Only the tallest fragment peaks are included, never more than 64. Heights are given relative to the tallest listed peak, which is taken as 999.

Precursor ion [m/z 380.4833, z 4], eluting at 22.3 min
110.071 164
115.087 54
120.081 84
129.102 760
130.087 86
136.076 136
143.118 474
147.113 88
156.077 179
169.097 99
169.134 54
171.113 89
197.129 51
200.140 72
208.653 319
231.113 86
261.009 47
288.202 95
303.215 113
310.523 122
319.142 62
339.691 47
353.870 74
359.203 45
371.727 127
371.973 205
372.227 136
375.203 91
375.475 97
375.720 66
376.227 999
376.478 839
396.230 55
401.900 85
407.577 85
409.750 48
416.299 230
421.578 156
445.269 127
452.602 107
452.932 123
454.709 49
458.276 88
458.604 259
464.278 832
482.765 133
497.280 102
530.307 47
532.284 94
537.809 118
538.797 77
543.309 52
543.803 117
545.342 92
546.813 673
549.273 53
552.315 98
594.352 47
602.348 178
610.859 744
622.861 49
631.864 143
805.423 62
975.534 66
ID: KGLKVREYELRK - 99%
Explained intensity: 69%
Backbone bonds with an ion: 9 of 11
Precursor neutral mass: 1517.904 Da
Assigned peaks: 147.113 y1 | 303.215 y2 | 416.299 y3 | 208.653 y3²⁺ | 545.342 y4 | 497.280 y7²⁺ | 546.813 y8²⁺ | 610.859 y9²⁺ | 407.577 y9³⁺ | 445.269 y10³⁺ | 464.278 y11³⁺ | 552.315 b9²⁺ | 458.276 b11³⁺ | 129.102 y1-H2O | 130.087 y1-NH3 | 200.140 y3-NH3²⁺ | 975.534 y7-H2O | 537.809 y8-H2O²⁺ | 602.348 y9-NH3²⁺ | 169.097 b2-NH3 | 543.309 b9-H2O²⁺ | 543.803 b9-NH3²⁺ | 376.227 parent-NH3⁴⁺ | 143.118 int GL-CO | 171.113 int GL | 136.076 Y immonium | 376.478 parent-NH3⁴⁺ iso1

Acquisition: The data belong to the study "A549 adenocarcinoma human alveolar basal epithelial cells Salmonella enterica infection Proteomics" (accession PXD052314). Species in the dataset: Escherichia coli and Homo sapiens. Experimental condition: strain: A549; material: cells. The samples were not digested with a protease. The fragmentation method was HCD, and the measurements were made on Orbitrap Exploris 480.